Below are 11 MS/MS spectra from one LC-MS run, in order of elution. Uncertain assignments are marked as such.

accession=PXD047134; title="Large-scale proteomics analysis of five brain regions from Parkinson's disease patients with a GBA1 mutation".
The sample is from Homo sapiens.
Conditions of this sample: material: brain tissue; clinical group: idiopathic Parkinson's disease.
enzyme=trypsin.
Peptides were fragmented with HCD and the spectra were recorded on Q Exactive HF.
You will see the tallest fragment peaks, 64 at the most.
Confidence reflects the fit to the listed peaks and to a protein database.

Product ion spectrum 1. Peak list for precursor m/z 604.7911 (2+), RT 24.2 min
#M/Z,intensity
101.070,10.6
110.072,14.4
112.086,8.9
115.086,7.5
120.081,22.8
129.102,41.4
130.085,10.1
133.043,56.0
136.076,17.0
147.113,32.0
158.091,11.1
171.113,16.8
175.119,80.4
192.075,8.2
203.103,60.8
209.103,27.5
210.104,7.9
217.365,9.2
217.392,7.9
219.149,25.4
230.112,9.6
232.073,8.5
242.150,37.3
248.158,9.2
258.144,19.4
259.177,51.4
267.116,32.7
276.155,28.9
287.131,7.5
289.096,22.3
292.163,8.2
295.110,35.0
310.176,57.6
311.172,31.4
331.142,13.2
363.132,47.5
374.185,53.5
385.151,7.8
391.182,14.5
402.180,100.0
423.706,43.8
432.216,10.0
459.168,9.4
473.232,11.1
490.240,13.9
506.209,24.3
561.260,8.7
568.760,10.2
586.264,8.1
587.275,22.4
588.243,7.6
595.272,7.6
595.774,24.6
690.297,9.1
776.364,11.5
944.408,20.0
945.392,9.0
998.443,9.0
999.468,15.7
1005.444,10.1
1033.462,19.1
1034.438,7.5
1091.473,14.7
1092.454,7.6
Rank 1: VFDREEQER selected as M+1
Match confidence: 99%
Calculated monoisotopic mass: 1206.5629 Da; Bond coverage: 5 of 8; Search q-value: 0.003; Precursor neutral mass: 1207.568 Da (M+1 peak); Order not fixed by the main ion series: V1-D3, Q7-E8
Peak annotations: 175.119 is y1; 432.216 is y3; 561.260 is y4; 690.297 is y5; 423.706 is y6(2+); 776.364 is b6; 1033.462 is b8; 158.091 is y1-NH3; 287.131 is y2-NH3; 944.408 is y7-NH3; 1091.473 is y8-NH3; 219.149 is a2; 595.272 is prec-H2O(2+); 595.774 is prec-NH3(2+); 101.070 is Q immonium; 112.086 is R-NH3 immonium; 120.081 is F immonium

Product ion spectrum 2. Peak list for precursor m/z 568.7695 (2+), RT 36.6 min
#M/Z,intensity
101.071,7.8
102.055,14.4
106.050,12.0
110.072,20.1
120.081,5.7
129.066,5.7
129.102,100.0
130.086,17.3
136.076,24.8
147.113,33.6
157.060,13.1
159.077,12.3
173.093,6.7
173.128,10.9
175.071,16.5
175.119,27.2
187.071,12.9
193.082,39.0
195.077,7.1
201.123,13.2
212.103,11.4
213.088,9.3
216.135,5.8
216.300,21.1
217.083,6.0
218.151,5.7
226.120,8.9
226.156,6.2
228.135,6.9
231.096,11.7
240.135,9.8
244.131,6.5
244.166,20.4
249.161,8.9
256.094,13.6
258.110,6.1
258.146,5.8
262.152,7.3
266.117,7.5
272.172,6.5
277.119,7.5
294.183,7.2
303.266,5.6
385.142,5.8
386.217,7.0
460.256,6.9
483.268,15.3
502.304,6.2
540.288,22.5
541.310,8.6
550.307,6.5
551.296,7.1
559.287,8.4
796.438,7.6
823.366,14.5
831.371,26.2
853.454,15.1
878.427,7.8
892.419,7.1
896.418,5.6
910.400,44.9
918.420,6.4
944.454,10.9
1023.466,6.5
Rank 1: LN(+0.98)KTDEEISS
Match confidence: 30%
Precursor neutral mass: 1135.524 Da
Peak annotations: 106.050 is y1; 193.082 is y2; 831.371 is b7; 944.454 is b8; 175.071 is y2-H2O; 201.123 is a2; 102.055 is E immonium

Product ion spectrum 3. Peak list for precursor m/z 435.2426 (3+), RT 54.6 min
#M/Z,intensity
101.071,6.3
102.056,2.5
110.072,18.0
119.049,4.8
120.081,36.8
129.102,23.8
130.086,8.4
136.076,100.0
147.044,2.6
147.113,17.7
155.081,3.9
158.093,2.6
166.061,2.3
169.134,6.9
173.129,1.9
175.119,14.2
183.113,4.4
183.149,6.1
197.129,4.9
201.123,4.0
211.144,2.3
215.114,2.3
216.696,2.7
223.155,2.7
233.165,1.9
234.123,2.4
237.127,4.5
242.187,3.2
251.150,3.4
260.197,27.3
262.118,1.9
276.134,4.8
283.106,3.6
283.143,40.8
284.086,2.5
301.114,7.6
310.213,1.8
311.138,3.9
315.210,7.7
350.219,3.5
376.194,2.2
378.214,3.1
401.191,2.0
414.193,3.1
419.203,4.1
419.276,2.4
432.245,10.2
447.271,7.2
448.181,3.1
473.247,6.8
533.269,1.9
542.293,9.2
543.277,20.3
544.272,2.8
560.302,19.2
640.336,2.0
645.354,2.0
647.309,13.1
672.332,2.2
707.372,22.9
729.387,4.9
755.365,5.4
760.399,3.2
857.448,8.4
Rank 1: PVIHPLSSPSNR
Match confidence: 99%
Calculated monoisotopic mass: 1302.7044 Da; Mass error: +1.2 ppm; Bond coverage: 8 of 11; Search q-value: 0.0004; Precursor neutral mass: 1302.706 Da; Order not fixed by the main ion series: P1-V2, S10-N11
Peak annotations: 175.119 is y1; 376.194 is y3; 473.247 is y4; 237.127 is y4(2+); 647.309 is y6; 760.399 is y7; 857.448 is y8; 197.129 is b2; 310.213 is b3; 447.271 is b4; 158.093 is y1-NH3; 169.134 is a2; 419.276 is a4; 110.072 is H immonium

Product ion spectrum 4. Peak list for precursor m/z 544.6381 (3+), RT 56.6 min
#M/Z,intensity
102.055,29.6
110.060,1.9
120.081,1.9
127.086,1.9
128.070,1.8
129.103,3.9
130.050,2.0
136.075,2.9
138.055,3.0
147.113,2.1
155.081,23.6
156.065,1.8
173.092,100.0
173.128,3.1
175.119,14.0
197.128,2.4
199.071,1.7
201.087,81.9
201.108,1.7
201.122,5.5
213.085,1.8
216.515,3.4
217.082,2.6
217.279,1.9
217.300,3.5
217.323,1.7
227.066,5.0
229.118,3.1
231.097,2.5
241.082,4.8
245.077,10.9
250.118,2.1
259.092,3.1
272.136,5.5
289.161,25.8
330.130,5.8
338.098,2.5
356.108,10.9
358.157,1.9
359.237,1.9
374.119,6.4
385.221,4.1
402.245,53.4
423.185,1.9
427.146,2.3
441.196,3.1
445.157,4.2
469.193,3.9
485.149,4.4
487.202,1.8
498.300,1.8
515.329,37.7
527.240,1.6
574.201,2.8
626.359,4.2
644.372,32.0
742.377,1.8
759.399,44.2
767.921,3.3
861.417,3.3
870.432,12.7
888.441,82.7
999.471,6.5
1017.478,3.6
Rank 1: none found
Precursor neutral mass: 1630.892 Da

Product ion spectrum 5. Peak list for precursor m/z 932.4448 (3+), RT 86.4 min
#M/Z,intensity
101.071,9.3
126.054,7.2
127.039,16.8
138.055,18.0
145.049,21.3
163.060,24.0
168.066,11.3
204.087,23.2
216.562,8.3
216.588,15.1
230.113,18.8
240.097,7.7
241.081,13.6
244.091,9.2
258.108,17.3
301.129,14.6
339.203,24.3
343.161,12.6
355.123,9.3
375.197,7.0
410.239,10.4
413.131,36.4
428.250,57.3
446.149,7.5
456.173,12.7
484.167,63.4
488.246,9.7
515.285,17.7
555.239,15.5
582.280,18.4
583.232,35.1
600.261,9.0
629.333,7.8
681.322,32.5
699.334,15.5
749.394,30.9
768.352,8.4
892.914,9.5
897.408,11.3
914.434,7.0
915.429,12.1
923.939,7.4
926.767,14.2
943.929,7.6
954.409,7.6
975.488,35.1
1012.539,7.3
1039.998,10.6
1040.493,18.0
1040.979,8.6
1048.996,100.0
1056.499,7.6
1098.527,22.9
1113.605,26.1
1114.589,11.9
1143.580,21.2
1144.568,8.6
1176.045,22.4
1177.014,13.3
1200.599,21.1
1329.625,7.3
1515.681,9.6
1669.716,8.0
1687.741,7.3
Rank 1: QEN(+0.98)GAVVPLQAGDGEEGPAPEPHSPPSK
Match confidence: 85%
Calculated monoisotopic mass: 2794.3046 Da; Mass error: +2.9 ppm; Bond coverage: 12 of 27; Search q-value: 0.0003; Precursor neutral mass: 2794.313 Da; Order not fixed by the main ion series: Q1-E2, N3-V6, P8-L9, Q10-A11, G12-E15, P18-A19, P20-E21, P22-H23, P25-K28
Peak annotations: 428.250 is y4; 515.285 is y5; 749.394 is y7; 375.197 is y7(2+); 975.488 is y9; 488.246 is y9(2+); 1143.580 is y11; 1200.599 is y12; 1329.625 is y13; 1687.741 is y17; 943.929 is y19(2+); 1048.996 is y21(2+); 1098.527 is y22(2+); 258.108 is b2; 600.261 is b6; 699.334 is b7; 410.239 is y4-H2O; 1039.998 is y21-H2O(2+); 1040.493 is y21-NH3(2+); 240.097 is b2-H2O; 241.081 is b2-NH3; 355.123 is b3-H2O; 413.131 is b4-NH3; 484.167 is b5-NH3; 583.232 is b6-NH3; 681.322 is b7-H2O; 101.071 is a1; 230.113 is a2; 926.767 is prec-NH3(3+); 244.091 is N(+0.98)GA internal; 339.203 is PLQ internal; 343.161 is N(+0.98)GAV internal

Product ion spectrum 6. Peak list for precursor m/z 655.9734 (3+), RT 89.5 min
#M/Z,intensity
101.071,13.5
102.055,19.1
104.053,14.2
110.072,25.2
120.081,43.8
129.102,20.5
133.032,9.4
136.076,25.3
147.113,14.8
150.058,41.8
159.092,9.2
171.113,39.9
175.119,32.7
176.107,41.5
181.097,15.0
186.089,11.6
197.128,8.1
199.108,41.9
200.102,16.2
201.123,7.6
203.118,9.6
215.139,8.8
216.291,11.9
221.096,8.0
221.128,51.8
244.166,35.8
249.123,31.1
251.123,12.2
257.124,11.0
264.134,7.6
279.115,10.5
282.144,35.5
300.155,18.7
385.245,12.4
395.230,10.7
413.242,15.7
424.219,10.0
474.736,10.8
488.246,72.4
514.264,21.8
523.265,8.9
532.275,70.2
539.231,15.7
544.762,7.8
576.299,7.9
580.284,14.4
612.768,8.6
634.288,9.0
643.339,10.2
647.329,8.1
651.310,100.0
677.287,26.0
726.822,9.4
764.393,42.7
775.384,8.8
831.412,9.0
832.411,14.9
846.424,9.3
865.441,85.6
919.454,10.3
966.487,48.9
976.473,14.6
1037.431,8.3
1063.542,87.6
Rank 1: NPHVQQAAQNAAMGAAQGAM
Match confidence: 75%
Precursor neutral mass: 1964.898 Da
Peak annotations: 150.058 is y1; 221.096 is y2; 775.384 is b7; 846.424 is b8; 544.762 is b10(2+); 580.284 is b11(2+); 101.071 is Q immonium; 104.053 is M immonium; 110.072 is H immonium

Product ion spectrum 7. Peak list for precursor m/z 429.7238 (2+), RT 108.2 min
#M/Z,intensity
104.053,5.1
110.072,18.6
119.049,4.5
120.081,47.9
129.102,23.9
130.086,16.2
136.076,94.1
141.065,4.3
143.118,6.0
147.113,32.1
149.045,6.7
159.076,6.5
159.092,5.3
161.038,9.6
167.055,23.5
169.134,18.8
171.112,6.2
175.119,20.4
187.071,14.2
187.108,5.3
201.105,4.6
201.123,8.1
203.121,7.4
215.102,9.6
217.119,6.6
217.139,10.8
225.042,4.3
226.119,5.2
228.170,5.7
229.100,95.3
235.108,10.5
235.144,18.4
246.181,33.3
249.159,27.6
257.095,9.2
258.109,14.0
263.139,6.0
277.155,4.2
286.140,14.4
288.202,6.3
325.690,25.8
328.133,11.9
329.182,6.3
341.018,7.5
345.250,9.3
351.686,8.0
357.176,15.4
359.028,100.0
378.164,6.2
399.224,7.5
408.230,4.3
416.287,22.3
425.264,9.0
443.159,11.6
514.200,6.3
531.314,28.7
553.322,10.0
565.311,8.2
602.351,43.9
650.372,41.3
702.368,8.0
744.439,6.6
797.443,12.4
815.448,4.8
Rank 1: C(+39.99)LADAVVK
Match confidence: 75%
Precursor neutral mass: 857.433 Da
Peak annotations: 147.113 is y1; 246.181 is y2; 345.250 is y3; 416.287 is y4; 531.314 is y5; 602.351 is y6; 257.095 is b2; 328.133 is b3; 443.159 is b4; 514.200 is b5; 129.102 is y1-H2O; 130.086 is y1-NH3; 228.170 is y2-H2O; 229.100 is a2; 258.109 is ADA internal; 286.140 is DAV internal; 357.176 is ADAV internal

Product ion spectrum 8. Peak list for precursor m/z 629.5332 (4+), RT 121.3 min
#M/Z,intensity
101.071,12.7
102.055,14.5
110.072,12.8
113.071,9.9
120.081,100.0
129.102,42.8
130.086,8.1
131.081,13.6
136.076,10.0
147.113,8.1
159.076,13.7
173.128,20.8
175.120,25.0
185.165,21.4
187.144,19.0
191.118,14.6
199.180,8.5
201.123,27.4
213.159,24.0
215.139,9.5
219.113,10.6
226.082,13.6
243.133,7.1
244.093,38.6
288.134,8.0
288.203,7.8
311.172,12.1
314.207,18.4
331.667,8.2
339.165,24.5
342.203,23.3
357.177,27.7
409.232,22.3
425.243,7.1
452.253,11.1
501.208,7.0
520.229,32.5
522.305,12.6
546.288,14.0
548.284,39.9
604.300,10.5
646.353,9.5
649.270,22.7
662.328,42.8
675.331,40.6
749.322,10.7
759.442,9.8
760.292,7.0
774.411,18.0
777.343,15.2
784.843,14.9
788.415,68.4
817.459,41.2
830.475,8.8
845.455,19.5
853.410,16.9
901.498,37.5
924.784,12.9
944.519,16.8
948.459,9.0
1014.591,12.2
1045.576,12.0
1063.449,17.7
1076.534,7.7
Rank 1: C(+57.02)FEKN(-17.03)EAIQAAHDAVAQEGQC(+57.02)R
Match confidence: 25%
Runners-up: C(+57.02)FEKNEAIQ(-17.03)AAHDAVAQEGQC(+57.02)R (5%)
Precursor neutral mass: 2514.104 Da
Peak annotations (first sequence): 175.120 is y1; 520.229 is y4; 649.270 is y5; 749.322 is b13(2+); 784.843 is b14(2+); 101.071 is Q immonium; 102.055 is E immonium; 110.072 is H immonium; 120.081 is F immonium

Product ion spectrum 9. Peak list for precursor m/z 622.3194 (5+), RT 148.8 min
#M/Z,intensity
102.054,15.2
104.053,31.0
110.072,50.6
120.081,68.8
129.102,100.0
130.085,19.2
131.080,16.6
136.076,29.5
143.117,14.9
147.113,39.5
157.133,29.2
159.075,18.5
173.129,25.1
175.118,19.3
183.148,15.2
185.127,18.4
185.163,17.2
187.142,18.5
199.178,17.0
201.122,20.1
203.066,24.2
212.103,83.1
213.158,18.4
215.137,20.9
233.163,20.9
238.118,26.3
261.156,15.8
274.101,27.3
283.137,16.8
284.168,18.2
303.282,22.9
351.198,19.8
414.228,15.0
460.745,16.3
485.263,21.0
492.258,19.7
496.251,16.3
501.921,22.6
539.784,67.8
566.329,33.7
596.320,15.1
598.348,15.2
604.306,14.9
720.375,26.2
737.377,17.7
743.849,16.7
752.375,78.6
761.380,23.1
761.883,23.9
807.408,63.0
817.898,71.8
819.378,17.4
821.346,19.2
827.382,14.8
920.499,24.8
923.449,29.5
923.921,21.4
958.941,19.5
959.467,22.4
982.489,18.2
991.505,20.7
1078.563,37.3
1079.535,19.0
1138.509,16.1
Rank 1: KVADALTN(-17.03)AVAHVDDMPNALSALSDLHAHK
Match confidence: 35%
Precursor neutral mass: 3106.561 Da
Peak annotations: 147.113 is y1; 284.168 is y2; 492.258 is y4; 720.375 is y6; 807.408 is y7; 920.499 is y8; 460.745 is y8(2+); 1078.563 is y10; 539.784 is y10(2+); 596.320 is y11(2+); 414.228 is b4; 485.263 is b5; 598.348 is b6; 752.375 is b15(2+); 501.921 is b15(3+); 817.898 is b16(2+); 923.449 is b18(2+); 129.102 is y1-H2O; 130.085 is y1-NH3; 743.849 is b15-NH3(2+); 283.137 is PNA internal; 104.053 is M immonium; 110.072 is H immonium

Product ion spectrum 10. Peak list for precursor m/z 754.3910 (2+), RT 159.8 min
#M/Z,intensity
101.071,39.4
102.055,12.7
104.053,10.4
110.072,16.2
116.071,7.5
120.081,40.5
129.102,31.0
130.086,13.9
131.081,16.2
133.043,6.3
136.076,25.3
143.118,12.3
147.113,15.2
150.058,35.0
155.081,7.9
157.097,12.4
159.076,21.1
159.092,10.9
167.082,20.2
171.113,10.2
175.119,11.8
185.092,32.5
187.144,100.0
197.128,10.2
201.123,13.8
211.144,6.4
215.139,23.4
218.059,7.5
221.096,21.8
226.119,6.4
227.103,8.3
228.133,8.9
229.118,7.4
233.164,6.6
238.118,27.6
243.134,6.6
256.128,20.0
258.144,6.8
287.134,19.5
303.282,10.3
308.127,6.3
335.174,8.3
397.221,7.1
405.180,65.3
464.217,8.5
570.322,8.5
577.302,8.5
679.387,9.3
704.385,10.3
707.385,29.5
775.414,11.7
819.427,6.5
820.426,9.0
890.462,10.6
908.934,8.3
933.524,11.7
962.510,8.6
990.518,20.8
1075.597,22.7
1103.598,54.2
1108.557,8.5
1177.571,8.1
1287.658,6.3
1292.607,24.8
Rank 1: SAQLGLHPWLPSAM
Match confidence: 99%
Calculated monoisotopic mass: 1506.7653 Da; Mass error: +1.4 ppm; Bond coverage: 10 of 13; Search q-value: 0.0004; Precursor neutral mass: 1506.767 Da; Order not fixed by the main ion series: S1-A2, G5-L6, P8-W9
Peak annotations: 150.058 is y1; 221.096 is y2; 308.127 is y3; 405.180 is y4; 1108.557 is y10; 159.076 is b2; 287.134 is b3; 570.322 is b6; 707.385 is b7; 990.518 is b9; 1103.598 is b10; 131.081 is a2; 679.387 is a7; 1075.597 is a10; 238.118 is PSA-H2O internal; 256.128 is PSA internal; 397.221 is PWL internal; 101.071 is Q immonium; 104.053 is M immonium; 110.072 is H immonium; 159.092 is W immonium

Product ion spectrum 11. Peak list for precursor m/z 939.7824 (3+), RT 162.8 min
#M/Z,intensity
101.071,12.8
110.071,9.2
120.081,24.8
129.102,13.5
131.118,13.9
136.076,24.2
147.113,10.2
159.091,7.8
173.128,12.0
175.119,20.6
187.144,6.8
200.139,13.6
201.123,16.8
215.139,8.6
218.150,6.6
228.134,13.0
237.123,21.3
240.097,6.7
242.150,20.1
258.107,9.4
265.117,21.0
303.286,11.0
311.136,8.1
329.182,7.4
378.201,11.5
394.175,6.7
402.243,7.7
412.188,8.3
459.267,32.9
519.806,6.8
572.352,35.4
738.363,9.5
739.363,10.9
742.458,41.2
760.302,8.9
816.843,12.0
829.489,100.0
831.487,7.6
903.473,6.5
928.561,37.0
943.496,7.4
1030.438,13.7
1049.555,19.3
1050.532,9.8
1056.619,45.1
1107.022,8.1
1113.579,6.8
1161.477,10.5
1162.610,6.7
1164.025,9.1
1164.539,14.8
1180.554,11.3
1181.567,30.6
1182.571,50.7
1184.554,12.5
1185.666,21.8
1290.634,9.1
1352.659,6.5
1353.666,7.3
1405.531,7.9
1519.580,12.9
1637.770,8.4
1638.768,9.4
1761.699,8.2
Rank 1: VTNDAREN(+0.98)EMDENLEQVSGIIGNLR
Match confidence: 50%
Runners-up: VTN(+0.98)DARENEMDENLEQVSGIIGNLR (40%)
Precursor neutral mass: 2816.325 Da
Peak annotations (first sequence): 175.119 is y1; 402.243 is y3; 459.267 is y4; 572.352 is y5; 742.458 is y7; 829.489 is y8; 928.561 is y9; 1056.619 is y10; 1185.666 is y11; 201.123 is b2; 1030.438 is b9; 1161.477 is b10; 1405.531 is b12; 1519.580 is b13; 760.302 is b13(2+); 816.843 is b14(2+); 1761.699 is b15; 519.806 is y10-H2O(2+); 412.188 is b4-H2O; 173.128 is a2; 200.139 is NL-CO internal; 228.134 is NL internal; 240.097 is EQ-H2O internal; 258.107 is EQ internal; 101.071 is Q immonium